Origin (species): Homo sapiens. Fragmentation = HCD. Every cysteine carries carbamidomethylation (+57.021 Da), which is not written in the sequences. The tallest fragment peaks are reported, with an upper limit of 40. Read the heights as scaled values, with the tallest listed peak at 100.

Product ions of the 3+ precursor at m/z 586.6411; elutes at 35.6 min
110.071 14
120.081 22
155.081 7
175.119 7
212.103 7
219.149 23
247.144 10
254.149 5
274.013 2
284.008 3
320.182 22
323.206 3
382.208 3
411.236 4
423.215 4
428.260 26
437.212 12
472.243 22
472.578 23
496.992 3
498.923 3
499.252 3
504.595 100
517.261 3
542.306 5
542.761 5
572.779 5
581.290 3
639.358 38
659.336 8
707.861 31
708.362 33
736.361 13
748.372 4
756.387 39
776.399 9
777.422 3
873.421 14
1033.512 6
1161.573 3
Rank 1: VFPPGVQGAEHPNPGVR
Probability correct: 0.99
PTMs: none
Monoisotopic mass: 1756.9009 Da
Error: +0.3 ppm
Share of listed intensity explained: 85%
Species: Homo sapiens
Residues whose order the peaks leave open: V1-F2, G5-V6, G8-H11, P14-V16
Peak assignments:
- imm H, 110.071
- imm F, 120.081
- internal PG, 155.081
- y1, 175.119
- internal PN, 212.103
- a2, 219.149
- b2, 247.144
- internal PGV, 254.149
- y6^2, 320.182
- internal PGVQ, 382.208
- y4-17, 411.236
- y4, 428.260
- y14^3, 472.243
- y14^3 M+1, 472.578
- y15^3, 504.595
- y10^2, 517.261
- y5, 542.306
- y11-17^2, 572.779
- y11^2, 581.290
- y6, 639.358
- y13^2, 659.336
- y14^2, 707.861
- y14^2 M+1, 708.362
- y15^2, 756.387
- y10, 1033.512
- y11, 1161.573